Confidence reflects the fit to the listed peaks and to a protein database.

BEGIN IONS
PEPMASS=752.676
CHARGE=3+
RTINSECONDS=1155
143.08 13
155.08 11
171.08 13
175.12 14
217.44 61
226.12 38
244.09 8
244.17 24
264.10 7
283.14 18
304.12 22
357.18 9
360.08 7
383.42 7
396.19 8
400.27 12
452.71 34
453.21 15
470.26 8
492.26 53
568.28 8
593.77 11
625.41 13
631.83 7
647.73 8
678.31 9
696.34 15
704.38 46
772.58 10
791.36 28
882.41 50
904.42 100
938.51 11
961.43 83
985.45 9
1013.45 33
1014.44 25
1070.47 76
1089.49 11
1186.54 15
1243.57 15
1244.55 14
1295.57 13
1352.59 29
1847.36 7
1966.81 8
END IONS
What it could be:
#1 RGP(+15.99)P(+15.99)GAQGEMGPQGP(+15.99)P(+15.99)GEP(+15.99)GFR, 70%
What each peak is: {"143.08": "int. GP(+15.99)-CO", "155.08": "int. GP", "171.08": "int. GP(+15.99)", "175.12": "y1", "226.12": "int. PQ", "283.14": "int. GPQ", "396.19": "y7++", "452.71": "y8++", "492.26": "y4", "568.28": "b6", "593.77": "y11++", "678.31": "y6", "696.34": "b7", "791.36": "y7", "882.41": "b9", "904.42": "y8", "961.43": "y9", "985.45": "a10", "1013.45": "b10", "1070.47": "b11", "1089.49": "y10", "1186.54": "y11", "1243.57": "y12", "1295.57": "b13", "1352.59": "b14"}

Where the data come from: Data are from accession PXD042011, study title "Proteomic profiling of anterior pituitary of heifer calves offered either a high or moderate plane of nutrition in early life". In terms of species, the sample is from Bos taurus. Sample conditions: material: anterior pituitary; time: 21 weeks of age. Proteolysis was carried out with trypsin. For these measurements the instrument was Q Exactive HF and fragmentation was done by HCD.